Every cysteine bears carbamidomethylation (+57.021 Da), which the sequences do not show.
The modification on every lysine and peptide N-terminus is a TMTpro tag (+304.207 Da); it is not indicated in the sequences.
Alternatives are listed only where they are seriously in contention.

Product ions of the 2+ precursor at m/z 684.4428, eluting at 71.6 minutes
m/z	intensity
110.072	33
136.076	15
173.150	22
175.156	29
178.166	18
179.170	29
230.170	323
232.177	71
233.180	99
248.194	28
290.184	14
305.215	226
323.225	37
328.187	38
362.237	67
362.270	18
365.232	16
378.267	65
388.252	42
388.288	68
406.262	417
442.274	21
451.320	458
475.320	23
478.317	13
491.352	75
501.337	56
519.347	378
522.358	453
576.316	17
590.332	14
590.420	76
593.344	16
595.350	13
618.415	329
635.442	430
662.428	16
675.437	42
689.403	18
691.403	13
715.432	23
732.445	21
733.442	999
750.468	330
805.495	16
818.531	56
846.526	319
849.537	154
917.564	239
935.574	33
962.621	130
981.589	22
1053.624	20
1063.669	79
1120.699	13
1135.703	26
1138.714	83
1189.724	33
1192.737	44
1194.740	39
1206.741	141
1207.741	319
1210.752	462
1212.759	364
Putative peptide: TLVDIAK (favoured, 80%); or TLVDLAK (outside chance, 20%)
Fragment assignments (best match):
m/z 451.32: y1
m/z 522.36: y2
m/z 635.44: y3
m/z 750.47: y4
m/z 849.54: y5
m/z 962.62: y6
m/z 406.26: b1
m/z 519.35: b2
m/z 618.42: b3
m/z 733.44: b4
m/z 846.53: b5
m/z 917.56: b6
m/z 501.34: b2-H2O
m/z 715.43: b4-H2O
m/z 378.27: a1
m/z 491.35: a2
m/z 590.42: a3
m/z 818.53: a5
m/z 675.44: prec-H2O²⁺
m/z 328.19: internal-LVD
m/z 305.22: tag ion

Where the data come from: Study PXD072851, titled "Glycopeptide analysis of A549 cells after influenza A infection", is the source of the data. Sample details: organism: Homo sapiens; influenza A virus; strain: A549; material: cells; fraction: F14. The sample was digested using trypsin. The method of fragmentation was HCD.